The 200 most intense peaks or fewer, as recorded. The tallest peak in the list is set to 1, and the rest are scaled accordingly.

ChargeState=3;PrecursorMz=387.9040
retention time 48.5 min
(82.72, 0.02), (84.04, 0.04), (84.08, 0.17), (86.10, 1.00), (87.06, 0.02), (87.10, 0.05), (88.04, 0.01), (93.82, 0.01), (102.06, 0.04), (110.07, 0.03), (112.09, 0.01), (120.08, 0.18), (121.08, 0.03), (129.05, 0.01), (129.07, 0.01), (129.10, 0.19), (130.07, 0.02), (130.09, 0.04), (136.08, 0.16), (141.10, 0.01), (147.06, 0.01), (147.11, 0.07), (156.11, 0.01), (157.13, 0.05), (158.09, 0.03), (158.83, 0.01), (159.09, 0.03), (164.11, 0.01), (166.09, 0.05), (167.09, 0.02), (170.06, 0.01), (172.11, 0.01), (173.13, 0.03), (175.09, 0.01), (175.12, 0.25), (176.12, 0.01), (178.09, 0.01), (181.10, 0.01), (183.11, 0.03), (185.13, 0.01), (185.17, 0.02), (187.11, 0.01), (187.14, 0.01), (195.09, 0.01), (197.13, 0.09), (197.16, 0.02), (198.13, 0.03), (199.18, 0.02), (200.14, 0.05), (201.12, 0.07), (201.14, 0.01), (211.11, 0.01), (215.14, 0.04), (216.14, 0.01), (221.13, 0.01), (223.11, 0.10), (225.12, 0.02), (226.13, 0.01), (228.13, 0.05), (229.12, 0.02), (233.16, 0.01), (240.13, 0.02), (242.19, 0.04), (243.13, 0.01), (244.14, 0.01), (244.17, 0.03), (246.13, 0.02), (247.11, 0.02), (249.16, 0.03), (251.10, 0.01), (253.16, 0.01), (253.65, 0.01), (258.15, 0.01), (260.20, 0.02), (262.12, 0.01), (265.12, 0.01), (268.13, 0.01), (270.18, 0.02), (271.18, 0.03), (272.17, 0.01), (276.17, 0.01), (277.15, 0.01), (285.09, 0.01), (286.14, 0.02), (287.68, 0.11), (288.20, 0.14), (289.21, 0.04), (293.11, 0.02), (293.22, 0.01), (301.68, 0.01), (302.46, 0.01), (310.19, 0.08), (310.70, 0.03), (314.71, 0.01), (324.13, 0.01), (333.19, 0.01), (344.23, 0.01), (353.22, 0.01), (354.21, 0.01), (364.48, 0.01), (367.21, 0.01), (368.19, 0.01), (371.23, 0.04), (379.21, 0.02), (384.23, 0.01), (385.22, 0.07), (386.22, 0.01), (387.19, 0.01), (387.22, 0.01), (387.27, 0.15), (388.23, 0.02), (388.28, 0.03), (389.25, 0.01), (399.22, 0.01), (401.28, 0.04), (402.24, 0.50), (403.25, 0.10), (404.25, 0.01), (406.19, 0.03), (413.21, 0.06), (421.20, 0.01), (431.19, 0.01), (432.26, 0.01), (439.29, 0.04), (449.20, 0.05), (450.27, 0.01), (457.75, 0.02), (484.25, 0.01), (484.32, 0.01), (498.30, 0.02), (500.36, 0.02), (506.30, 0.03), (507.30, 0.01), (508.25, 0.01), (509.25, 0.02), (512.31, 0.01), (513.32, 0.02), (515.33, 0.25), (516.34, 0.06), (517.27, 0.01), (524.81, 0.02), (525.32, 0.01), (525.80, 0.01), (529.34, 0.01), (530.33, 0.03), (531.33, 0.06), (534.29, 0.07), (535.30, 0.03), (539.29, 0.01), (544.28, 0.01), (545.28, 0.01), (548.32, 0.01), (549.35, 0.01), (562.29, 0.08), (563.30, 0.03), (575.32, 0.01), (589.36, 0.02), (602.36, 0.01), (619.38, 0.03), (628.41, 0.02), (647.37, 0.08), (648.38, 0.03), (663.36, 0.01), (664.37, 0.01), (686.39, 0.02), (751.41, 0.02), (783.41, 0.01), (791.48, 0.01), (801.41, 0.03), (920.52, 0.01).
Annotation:
immonium E-H2O: 84.04
immonium K-NH3: 84.08
immonium L/I: 86.10
immonium N: 87.06
immonium L/I isotope: 87.10
immonium E: 102.06
immonium R-NH3: 112.09
immonium Y: 136.08
y1-NH3: 158.09
y1: 175.12
y1 isotope: 176.12
internal-IN-CO: 200.14
internal-IN-CO isotope: 201.14
internal-IN: 228.13
b2: 242.19
internal-YL-CO: 249.16
internal-EY-CO: 265.12
y2-NH3: 271.18
internal-YL: 277.15
y2: 288.20
y2 isotope: 289.21
internal-EY: 293.11
y5++: 314.71
b3-H2O: 353.22
b3-NH3: 354.21
b3: 371.23
y3-NH3: 385.22
y3-NH3 isotope: 386.22
y3: 402.24
y3 isotope: 403.25
y3 2nd isotope: 404.25
internal-EYL: 406.19
internal-KEY: 421.20
y4-NH3: 498.30
a4: 506.30
a4 isotope: 507.30
y4: 515.33
b4-NH3: 517.27
y8++: 524.81
y8++ isotope: 525.32
b4: 534.29
b4 isotope: 535.30
a5: 619.38
y5: 628.41
b5: 647.37
b5 isotope: 648.38
y6: 791.48
y7: 920.52
ID: IKEYLINIR
Certainty: 0.99
Other contenders: n/a
Calculated mass: 1160.6917 Da; Mass error: -1.4 ppm; Matched intensity: 55%; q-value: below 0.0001; Protein match: Uncharacterized protein (100115223, A0A7M7TC53); Residues: 315-323; Measured neutral mass: 1160.690 Da; Order not fixed by the main ion series: none

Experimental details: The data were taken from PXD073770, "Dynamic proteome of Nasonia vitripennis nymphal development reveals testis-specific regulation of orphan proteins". The analysed material came from Nasonia vitripennis. The digest was prepared with trypsin. For these measurements the instrument was Q Exactive HF.